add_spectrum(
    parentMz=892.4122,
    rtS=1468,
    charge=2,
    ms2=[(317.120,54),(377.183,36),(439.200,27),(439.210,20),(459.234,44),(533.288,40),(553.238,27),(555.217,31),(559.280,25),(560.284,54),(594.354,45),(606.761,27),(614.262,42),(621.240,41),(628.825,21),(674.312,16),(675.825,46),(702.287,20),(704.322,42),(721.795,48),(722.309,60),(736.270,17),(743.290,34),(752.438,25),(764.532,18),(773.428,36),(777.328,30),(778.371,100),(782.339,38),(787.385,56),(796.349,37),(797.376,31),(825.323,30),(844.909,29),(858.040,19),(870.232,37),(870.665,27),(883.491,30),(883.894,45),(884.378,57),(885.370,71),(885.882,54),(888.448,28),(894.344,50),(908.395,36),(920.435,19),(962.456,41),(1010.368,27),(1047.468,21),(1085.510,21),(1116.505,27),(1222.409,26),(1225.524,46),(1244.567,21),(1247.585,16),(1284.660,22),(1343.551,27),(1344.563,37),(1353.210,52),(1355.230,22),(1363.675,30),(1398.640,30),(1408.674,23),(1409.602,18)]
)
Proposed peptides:
* ATGFYQNNTLN[+0.9840]TAPDR: 80%
Peak identities:
* 377.183 = b4+
* 559.280 = y5+
* 674.312 = y6+
* 704.322 = y12++
* 782.339 = b7+
* 787.385 = y7+
* 797.376 = y14-H2O++
* 883.894 = precursor-NH3++
* 888.448 = y8+
* 1116.505 = y10+
* 1225.524 = b11+
* 1244.567 = y11+

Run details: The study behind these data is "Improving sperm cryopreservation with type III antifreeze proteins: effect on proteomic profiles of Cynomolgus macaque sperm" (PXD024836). Conditions of this sample: organism: Macaca fascicularis; material: sperm. The proteins underwent trypsin digestion. Instrument | timsTOF Pro.